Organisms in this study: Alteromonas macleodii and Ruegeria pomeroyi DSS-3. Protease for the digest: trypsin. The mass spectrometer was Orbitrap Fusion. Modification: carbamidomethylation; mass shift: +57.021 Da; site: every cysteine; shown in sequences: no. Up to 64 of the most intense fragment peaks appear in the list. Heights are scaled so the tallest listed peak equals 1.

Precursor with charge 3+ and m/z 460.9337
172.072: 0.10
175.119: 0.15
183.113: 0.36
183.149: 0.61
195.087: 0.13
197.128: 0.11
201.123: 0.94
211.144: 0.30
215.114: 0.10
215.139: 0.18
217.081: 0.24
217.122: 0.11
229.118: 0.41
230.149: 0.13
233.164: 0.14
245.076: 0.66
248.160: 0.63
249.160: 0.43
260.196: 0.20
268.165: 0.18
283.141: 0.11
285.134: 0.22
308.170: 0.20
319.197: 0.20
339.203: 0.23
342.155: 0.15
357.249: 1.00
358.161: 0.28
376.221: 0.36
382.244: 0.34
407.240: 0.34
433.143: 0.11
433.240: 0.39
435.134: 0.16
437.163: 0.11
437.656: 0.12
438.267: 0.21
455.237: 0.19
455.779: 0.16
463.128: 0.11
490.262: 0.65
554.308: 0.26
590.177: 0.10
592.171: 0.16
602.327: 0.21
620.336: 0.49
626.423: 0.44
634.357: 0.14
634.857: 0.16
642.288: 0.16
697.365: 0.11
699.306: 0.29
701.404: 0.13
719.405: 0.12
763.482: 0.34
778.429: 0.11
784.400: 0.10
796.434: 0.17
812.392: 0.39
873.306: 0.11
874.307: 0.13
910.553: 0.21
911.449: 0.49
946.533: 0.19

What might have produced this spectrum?
LDEIFHGIVPIK
Confidence: 0.99

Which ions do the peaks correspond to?
201.123 -> a2 | 229.118 -> b2 | 260.196 -> y2 | 308.170 -> int(HGI) | 342.155 -> int(FHG) | 357.249 -> y3 | 358.161 -> b3 | 382.244 -> y7^2 | 407.240 -> int(HGIV) | 455.237 -> int(IFHG) | 455.779 -> y8^2 | 626.423 -> y6 | 634.357 -> y11^2 | 634.857 -> y11^2 isotope | 763.482 -> y7 | 784.400 -> a7 | 812.392 -> b7 | 910.553 -> y8

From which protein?
Efflux ABC transporter, transmembrane ATP-binding protein (SPO3030, Q5LP22, Ruegeria pomeroyi), residues 245 to 256.

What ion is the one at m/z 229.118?
The ion at m/z 229.118 is b2, corresponding to the first 2 residues (LD), charge 1+.

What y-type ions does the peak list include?
y2, y3, y6, y7, y8 and y11.

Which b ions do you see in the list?
b2, b3 and b7.